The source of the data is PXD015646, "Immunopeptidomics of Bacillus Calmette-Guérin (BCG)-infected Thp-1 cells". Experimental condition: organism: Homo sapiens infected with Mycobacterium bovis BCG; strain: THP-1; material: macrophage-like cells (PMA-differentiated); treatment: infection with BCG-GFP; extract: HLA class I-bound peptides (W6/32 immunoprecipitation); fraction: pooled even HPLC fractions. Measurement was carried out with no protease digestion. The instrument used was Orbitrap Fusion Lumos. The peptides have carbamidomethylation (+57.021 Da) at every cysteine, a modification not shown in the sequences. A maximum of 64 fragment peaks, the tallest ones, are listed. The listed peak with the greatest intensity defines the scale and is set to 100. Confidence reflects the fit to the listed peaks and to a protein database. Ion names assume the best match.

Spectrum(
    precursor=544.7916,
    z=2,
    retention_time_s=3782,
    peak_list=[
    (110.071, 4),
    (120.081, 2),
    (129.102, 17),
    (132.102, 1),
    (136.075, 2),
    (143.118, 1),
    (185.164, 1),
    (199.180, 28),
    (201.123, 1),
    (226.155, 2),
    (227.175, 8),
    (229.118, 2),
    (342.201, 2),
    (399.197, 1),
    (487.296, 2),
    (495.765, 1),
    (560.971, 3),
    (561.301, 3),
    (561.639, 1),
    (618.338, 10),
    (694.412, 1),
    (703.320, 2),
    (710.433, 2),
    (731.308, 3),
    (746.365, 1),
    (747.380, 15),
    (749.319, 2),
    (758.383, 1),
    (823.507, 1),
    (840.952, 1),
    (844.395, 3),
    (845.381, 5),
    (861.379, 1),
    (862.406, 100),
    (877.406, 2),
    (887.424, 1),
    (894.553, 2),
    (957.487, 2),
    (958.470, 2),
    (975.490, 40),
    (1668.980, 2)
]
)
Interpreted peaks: 132.10 (y1); 199.18 (a2); 201.12 (LD-CO internal); 227.18 (b2); 229.12 (LD internal); 342.20 (b3); 487.30 (y4); 618.34 (y5); 747.38 (y6); 758.38 (b6); 844.40 (y7-H2O); 845.38 (y7-NH3); 862.41 (y7); 957.49 (b8); 958.47 (y8-NH3); 975.49 (y8)
Leading candidate: ILDEMRAQL
Conf.: almost certain
Calculated monoisotopic mass: 1087.5696 Da; Share of listed intensity explained: 78%; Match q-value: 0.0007; Protein match: 2'-5'-oligoadenylate synthase 3 (OAS3, Q9Y6K5)